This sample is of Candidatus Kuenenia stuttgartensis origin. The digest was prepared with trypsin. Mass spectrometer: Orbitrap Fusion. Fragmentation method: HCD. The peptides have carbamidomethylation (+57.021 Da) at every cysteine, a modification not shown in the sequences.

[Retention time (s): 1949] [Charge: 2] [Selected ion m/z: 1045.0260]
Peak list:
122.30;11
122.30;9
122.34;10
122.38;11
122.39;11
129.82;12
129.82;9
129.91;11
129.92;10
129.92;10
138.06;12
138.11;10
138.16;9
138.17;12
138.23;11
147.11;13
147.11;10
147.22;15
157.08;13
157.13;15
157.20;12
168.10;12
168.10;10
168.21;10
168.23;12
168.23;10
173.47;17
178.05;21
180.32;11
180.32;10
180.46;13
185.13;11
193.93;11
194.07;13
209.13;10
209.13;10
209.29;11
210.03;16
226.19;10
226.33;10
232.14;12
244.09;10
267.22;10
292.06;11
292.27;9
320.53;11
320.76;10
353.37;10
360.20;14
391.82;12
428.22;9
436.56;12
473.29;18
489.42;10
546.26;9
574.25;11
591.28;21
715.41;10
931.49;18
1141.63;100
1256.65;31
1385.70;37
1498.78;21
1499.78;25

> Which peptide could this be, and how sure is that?
AIENYLEDPLSEEILQGR - 99%

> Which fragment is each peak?
* 157.13 = a2
* 185.13 = b2
* 232.14 = y2
* 360.20 = y3
* 428.22 = b4
* 473.29 = y4
* 574.25 = b5-NH3
* 591.28 = b5
* 715.41 = y6
* 931.49 = y8
* 1141.63 = y10
* 1256.65 = y11
* 1385.70 = y12
* 1498.78 = y13
* 1499.78 = y13 isotope

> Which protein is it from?
Chaperone protein ClpB (clpC, Q1Q1E8, Kuenenia stuttgartiensis), residues 773 to 790.

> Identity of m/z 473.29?
m/z 473.29 represents y4, namely the last 4 residues (LQGR), charge 1+.